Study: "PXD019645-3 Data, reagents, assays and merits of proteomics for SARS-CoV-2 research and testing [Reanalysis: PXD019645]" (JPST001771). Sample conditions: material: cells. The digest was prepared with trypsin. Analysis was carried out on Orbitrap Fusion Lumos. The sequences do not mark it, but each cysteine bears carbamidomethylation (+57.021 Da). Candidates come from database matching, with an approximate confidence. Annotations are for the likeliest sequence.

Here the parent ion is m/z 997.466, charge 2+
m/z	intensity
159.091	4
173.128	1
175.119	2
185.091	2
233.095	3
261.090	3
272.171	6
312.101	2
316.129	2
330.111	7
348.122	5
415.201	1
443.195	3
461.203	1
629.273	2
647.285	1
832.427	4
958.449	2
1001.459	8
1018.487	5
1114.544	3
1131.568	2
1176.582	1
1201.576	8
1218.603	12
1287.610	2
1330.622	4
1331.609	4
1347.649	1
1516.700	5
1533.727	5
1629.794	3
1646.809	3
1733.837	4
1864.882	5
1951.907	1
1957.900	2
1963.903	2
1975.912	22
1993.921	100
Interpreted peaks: 175.119 = y1 +R; 272.171 = y2 +P; 832.427 = y6; 1018.487 = y8 +GE; 1131.568 = y9 +L; 1218.603 = y10 +S; 1347.649 = y11 +E; 1533.727 = y12 +W; 1646.809 = y13 +L; 1733.837 = y14 +S; 1864.882 = y15 +M; 261.090 = b2 +EM; 348.122 = b3 +S; 461.203 = b4 +L; 647.285 = b5 +W; 1001.459 = y8-17; 1114.544 = y9-17; 1201.576 = y10-17; 1330.622 = y11-17; 1516.700 = y12-17; 1629.794 = y13-17; 330.111 = b3-18; 443.195 = b4-18; 629.273 = b5-18; 233.095 = a2; 1993.921 = precursor; 316.129 = WE internal; 159.091 = immonium W
Hits: {"EMSLWESLGESWMRPR": "almost certain"}
Bonds covered: 11 of 15
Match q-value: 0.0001
Neutral mass: 1992.917 Da